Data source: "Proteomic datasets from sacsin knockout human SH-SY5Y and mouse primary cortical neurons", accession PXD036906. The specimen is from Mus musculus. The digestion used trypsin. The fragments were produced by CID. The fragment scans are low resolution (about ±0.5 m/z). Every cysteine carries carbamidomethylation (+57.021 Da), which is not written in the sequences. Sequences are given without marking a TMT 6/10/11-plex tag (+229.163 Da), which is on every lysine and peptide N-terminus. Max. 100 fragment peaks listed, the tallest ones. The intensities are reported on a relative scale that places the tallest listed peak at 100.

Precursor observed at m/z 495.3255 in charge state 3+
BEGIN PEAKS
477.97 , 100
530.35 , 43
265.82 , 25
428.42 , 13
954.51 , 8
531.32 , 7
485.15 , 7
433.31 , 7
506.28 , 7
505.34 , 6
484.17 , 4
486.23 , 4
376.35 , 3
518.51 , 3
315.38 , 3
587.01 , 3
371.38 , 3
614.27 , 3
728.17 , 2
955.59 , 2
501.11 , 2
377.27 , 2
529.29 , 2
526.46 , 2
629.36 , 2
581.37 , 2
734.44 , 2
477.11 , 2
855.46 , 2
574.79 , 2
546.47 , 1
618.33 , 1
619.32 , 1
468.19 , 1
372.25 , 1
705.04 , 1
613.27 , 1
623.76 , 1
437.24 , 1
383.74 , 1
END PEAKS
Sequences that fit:
#1 AAGISLIVPGK (prob. 0.99)
Modifications: only the fixed ones
Molecular formula: C63[13C]8H124N14[15N]2O17
Precursor mass error: +0.5 ppm
Cleavages seen: 3 of 10
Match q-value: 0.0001
Organism: Mus musculus
Neutral mass: 1482.955 Da
Residues whose order the peaks leave open: A1-V8
Labelled peaks: 265.82 [y3(2+)], 376.35 [y1], 428.42 [y6(2+) or b7(2+)], 433.31 [y2], 477.97 [b8(2+)], 526.46 [b9(2+)], 530.35 [y3], 531.32 [y3+i], 954.51 [b8], 955.59 [b8+i]